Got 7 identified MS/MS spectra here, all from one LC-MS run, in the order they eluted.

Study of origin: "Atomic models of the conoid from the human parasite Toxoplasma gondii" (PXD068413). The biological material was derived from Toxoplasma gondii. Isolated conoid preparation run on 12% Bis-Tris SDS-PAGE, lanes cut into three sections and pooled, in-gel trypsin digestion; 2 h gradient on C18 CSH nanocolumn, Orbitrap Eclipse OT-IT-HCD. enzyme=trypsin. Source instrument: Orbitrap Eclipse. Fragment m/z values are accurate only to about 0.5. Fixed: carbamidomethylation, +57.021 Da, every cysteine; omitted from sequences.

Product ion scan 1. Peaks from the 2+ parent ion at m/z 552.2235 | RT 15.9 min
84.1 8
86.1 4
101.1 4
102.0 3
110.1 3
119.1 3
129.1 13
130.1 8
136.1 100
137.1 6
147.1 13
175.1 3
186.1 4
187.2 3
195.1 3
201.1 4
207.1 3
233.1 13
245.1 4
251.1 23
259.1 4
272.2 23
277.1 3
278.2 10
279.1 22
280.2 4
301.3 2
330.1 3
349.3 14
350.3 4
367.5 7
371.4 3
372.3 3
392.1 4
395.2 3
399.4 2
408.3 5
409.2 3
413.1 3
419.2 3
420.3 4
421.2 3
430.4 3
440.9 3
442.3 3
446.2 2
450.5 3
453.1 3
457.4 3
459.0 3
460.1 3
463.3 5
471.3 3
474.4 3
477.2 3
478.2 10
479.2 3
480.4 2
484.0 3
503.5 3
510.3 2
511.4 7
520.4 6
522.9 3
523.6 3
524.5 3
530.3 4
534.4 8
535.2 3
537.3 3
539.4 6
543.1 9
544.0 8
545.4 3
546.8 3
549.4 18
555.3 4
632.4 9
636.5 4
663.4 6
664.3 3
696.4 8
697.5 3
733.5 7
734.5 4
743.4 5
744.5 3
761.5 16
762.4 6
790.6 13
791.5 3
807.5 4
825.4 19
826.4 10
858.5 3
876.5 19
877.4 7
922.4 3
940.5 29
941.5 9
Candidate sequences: {"YDEM[Oxidation]AEAMK": 0.99}
Precursor mass error: +1.2 ppm
Species: Toxoplasma gondii
Neutral mass: 1102.432 Da
Order taken from the database: none
Interpreted peaks:
940.5  y8
251.1  a2
279.1  b2
825.4  y7
549.4  y5
349.3  y3
147.1  y1
826.4  b7
278.2  y2
478.2  y4
941.5  y8 13C
543.1  precursor-H2O^2
696.4  y6
555.3  b4
807.5  y7-H2O
350.3  y3 13C
922.4  y8-H2O
537.3  b4-H2O
479.2  y4 13C
697.5  y6 13C

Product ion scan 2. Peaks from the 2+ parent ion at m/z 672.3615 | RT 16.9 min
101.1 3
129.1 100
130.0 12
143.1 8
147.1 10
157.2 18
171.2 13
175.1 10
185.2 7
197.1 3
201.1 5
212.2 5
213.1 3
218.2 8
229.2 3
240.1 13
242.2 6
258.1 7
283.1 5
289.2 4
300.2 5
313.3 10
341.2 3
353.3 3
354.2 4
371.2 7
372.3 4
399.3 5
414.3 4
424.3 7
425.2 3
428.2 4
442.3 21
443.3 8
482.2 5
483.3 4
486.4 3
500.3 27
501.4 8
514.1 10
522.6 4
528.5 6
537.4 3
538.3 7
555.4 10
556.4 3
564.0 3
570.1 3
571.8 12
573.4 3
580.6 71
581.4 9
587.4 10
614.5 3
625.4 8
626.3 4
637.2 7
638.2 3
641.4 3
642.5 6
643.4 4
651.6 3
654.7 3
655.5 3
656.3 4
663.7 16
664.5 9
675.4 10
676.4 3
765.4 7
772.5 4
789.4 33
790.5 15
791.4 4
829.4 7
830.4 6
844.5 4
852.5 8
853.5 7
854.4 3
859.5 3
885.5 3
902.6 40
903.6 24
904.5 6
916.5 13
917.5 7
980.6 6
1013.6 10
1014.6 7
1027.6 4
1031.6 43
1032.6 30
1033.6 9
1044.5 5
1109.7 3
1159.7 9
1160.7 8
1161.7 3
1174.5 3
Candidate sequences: {"ALKELDSSPNAAK": 0.99}
Precursor mass error: -0.6 ppm
Species: Toxoplasma gondii
Neutral mass: 1342.708 Da
Order taken from the database: A1-L2, D6-S7, P9-N10
Interpreted peaks:
129.1  y1-H2O
580.6  y11^2
1031.6  y10
902.6  y9
789.4  y8
1032.6  y10 13C
500.3  y5
903.6  y9 13C
442.3  b4
157.2  a2
663.7  precursor-H2O^2
790.5  y8 13C
1013.6  y10-H2O
147.1  y1
587.4  y6
313.3  b3
555.4  b5
1159.7  y11
443.3  b4 13C
1160.7  y11 13C
218.2  y2
501.4  y5 13C
424.3  b4-H2O
538.3  b5-NH3
185.2  b2
201.1  y2-NH3
289.2  y3
844.5  b8
1027.6  a10
656.3  y7-H2O
414.3  a4
537.4  b5-H2O
1109.7  b11-NH3
556.4  b5 13C
885.5  y9-NH3

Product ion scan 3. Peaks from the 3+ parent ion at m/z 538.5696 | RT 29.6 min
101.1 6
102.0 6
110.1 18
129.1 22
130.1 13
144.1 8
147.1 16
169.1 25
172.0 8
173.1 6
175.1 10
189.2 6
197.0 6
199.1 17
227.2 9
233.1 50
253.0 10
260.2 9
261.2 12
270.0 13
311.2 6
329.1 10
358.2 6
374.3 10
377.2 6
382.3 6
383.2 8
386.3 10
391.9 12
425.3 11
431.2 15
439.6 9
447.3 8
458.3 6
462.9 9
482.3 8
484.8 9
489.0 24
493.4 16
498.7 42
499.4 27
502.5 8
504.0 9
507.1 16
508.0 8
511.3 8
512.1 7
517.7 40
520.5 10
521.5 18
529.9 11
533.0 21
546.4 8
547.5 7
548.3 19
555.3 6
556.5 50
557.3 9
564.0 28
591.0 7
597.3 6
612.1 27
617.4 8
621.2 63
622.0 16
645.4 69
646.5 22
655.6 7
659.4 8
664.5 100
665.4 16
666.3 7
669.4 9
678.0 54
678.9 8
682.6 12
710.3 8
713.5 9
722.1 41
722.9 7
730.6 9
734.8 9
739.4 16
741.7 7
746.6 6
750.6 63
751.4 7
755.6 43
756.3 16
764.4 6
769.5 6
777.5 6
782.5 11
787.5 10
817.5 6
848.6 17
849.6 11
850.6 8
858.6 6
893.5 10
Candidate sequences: {"NGDSEDFFRDQQR": 0.99}
Precursor mass error: +0.2 ppm
Species: Toxoplasma gondii
Neutral mass: 1612.687 Da
Order taken from the database: F8-R9
Interpreted peaks:
664.5  y10^2
621.2  y9^2
750.6  y12^2
556.5  y8^2
498.7  y7^2
722.1  y11^2
431.2  y3
425.3  y6^2
374.3  b4 or b7-H2O^2
175.1  y1
172.0  b2
546.4  y4
383.2  b7^2

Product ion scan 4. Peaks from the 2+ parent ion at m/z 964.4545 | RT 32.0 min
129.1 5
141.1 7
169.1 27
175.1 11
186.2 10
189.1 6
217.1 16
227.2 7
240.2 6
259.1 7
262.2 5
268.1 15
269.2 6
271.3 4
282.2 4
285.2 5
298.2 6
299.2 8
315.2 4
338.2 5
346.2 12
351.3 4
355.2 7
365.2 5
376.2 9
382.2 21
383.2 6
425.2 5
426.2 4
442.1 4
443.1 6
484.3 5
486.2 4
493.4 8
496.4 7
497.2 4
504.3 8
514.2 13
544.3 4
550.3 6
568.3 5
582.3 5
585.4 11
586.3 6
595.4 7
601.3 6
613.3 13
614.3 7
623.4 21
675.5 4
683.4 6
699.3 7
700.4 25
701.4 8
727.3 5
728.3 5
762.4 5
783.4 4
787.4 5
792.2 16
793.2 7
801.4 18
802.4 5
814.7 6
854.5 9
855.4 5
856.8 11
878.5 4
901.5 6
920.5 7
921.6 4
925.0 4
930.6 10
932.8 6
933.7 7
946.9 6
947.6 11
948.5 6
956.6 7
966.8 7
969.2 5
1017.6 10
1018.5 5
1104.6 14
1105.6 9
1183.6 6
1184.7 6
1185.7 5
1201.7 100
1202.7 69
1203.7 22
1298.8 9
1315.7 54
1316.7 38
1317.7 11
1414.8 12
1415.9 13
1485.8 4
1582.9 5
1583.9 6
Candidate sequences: {"SEEPAVNPSSETPVQGGSR": 0.99}
Precursor mass error: +1.3 ppm
Species: Toxoplasma gondii
Neutral mass: 1926.894 Da
Order taken from the database: S1-E2, P13-V14
Interpreted peaks:
1201.7  y12
1202.7  y12 13C
1315.7  y13
1316.7  y13 13C
700.4  y7
801.4  y8
217.1  b2
792.2  y16^2
1104.6  y11
613.3  b6
514.2  b5
1415.9  y14 13C
346.2  b3
1414.8  y14
856.8  y17^2
175.1  y1
585.4  a6 or y6-H2O
1017.6  y10
930.6  y9
376.2  y4
1105.6  y11 13C
504.3  y5
701.4  y7 13C
595.4  b6-H2O
496.4  b5-H2O
614.3  b6 13C
189.1  a2
443.1  b4
683.4  y7-NH3
1183.6  y12-H2O
1583.9  y16 13C
425.2  b4-H2O
727.3  b7
1018.5  y10 13C
1582.9  y16
802.4  y8 13C
262.2  y2
1485.8  y15

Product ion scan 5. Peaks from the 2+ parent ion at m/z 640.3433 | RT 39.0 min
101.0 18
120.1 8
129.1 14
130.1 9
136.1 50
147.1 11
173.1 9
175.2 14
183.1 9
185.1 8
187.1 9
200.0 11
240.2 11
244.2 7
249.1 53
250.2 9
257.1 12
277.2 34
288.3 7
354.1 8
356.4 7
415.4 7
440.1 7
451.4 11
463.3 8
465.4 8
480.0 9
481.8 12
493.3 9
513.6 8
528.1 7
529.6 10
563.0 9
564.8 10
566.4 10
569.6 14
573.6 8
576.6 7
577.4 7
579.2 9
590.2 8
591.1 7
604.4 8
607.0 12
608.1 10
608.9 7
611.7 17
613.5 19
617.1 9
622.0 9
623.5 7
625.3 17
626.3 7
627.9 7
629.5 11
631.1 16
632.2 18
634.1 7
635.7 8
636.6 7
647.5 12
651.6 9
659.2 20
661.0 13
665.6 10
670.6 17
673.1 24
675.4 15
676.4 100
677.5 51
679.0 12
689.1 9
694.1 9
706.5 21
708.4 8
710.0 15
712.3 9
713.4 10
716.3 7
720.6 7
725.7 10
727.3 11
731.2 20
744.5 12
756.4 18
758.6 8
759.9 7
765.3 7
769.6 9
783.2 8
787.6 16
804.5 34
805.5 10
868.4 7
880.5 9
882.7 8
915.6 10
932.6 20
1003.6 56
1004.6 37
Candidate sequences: {"YLAQQPQYLR": 0.99}
Precursor mass error: -0.0 ppm
Species: Toxoplasma gondii
Neutral mass: 1278.672 Da
Order taken from the database: Y1-L2, P6-Q7
Interpreted peaks:
676.4  y5
1003.6  y8
249.1  a2
677.5  y5 13C
1004.6  y8 13C
804.5  y6
277.2  b2
932.6  y7
175.2  y1
451.4  y3
915.6  y7-NH3
805.5  y6 13C
604.4  b5
288.3  y2

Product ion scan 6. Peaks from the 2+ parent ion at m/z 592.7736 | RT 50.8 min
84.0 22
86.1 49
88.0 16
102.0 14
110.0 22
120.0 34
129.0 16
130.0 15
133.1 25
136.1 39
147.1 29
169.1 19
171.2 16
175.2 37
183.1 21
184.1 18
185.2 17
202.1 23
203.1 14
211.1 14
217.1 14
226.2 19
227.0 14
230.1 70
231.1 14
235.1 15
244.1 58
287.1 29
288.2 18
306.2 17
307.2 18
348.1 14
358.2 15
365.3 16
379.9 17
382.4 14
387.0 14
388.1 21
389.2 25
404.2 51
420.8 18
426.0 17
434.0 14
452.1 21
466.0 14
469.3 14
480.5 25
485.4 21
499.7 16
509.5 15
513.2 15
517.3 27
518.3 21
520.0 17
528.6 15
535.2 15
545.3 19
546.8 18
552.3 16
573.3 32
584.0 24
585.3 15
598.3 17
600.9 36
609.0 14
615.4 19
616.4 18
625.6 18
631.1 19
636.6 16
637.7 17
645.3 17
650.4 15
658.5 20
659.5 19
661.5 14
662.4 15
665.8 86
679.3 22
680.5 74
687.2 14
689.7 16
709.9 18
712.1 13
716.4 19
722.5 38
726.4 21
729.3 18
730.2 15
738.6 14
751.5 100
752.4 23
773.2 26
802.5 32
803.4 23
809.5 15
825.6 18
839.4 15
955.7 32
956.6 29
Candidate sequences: {"NDGFAYLCPK": 0.99}
Precursor mass error: -0.5 ppm
Species: Toxoplasma gondii
Neutral mass: 1183.533 Da
Order taken from the database: N1-D2
Interpreted peaks:
751.5  y6
680.5  y5
230.1  b2
244.1  y2
404.2  y3
86.1  imm L/I
136.1  imm Y
120.0  imm F
955.7  y8
147.1  y1
287.1  b3
517.3  y4
584.0  precursor-H2O^2
202.1  a2
752.4  y6 13C

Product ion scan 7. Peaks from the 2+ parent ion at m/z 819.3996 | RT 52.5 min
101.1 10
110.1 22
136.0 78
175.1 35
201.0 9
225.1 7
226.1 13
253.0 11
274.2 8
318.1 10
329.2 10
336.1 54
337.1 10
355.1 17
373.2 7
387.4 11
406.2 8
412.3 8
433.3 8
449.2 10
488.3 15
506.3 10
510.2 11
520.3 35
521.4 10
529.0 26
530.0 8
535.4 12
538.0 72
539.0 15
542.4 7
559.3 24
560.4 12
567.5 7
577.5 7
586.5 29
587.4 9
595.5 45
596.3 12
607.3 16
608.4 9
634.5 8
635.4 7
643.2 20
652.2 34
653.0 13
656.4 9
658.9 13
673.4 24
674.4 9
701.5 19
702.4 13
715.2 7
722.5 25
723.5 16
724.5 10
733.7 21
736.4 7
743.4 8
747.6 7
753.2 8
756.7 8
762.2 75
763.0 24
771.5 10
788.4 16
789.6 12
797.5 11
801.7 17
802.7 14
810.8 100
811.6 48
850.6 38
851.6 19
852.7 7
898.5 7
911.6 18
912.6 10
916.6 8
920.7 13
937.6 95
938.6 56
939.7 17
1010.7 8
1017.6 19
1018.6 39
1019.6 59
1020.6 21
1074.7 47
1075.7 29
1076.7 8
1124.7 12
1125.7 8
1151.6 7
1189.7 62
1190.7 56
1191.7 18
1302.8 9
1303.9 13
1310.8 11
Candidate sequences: {"DGYIDHSQYATLVR": 0.99}
Precursor mass error: +0.1 ppm
Species: Toxoplasma gondii
Neutral mass: 1636.785 Da
Order taken from the database: none
Interpreted peaks:
810.8  precursor-H2O^2
937.6  y8
136.0  imm Y
762.2  y13^2
538.0  y9^2
1189.7  y10
938.6  y8 13C
1190.7  y10 13C
336.1  b3
1074.7  y9
595.5  y10^2
850.6  y7
175.1  y1
652.2  y11^2
1075.7  y9 13C
722.5  y6
559.3  y5
673.4  a6
110.1  imm H
733.7  y12^2
851.6  y7 13C
701.5  b6
788.4  b7
488.3  y4
560.4  y5 13C
387.4  y3
449.2  b4
318.1  b3-H2O
1302.8  y11
274.2  y2
916.6  b8
542.4  y5-NH3
898.5  b8-H2O